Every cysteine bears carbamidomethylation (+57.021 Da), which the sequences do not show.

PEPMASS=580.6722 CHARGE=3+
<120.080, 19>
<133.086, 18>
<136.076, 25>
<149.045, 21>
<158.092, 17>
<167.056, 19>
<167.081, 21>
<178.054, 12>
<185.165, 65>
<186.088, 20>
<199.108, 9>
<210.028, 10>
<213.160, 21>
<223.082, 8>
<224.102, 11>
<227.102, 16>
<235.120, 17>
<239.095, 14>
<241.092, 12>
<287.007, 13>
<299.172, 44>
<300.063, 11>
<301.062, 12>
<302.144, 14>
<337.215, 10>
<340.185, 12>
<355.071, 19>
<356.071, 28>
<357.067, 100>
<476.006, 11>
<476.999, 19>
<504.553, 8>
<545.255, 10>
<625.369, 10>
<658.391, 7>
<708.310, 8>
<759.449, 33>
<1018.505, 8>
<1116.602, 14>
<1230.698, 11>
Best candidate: VLNALLDEITGALNRK
Reliability: 0.90
Elemental formula: C76H134N22O24
Precursor error: +0.4 ppm
Residues the ladder does not order: V1-L2, N3-L6, D7-I9, G11-K16
Assignments: 185.165: a(2), 759.449: y(7), 213.160: b(2), 1116.602: y(10), 658.391: y(6)

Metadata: Proteolysis: trypsin. Which instrument? Orbitrap Fusion. Fragment peaks have been charge-reduced to 1+ wherever their charge could be determined.